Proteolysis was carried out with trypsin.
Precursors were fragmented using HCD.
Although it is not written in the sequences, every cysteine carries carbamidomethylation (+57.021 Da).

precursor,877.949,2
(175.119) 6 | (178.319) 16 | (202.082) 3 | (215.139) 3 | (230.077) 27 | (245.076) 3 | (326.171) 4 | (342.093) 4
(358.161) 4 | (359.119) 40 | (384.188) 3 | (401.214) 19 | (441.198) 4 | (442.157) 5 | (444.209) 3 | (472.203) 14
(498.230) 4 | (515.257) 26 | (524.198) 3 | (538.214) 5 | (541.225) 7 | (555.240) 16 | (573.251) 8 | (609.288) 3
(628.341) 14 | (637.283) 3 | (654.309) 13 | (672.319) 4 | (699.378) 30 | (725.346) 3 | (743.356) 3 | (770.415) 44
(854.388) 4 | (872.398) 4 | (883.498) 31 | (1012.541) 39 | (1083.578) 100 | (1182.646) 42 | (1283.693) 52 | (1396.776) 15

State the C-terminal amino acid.
It is arginine (R).

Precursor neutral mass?
From (m/z − 1.00728) × 2 we get 1753.883 Da.

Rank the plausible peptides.
NDELTVAEIAALNPER 99%

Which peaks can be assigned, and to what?
y1	175.119
a2	202.082
internal LT	215.139
b2	230.077
internal DE	245.076
b3-NH3	342.093
internal DEL	358.161
b3	359.119
y3-NH3	384.188
y3	401.214
a4	444.209
b4	472.203
y4-NH3	498.230
y4	515.257
b5-H2O	555.240
b5	573.251
y5	628.341
b6-H2O	654.309
b6	672.319
y6	699.378
b7-H2O	725.346
b7	743.356
y7	770.415
b8-H2O	854.388
b8	872.398
y8	883.498
y9	1012.541
y10	1083.578
y11	1182.646
y12	1283.693
y13	1396.776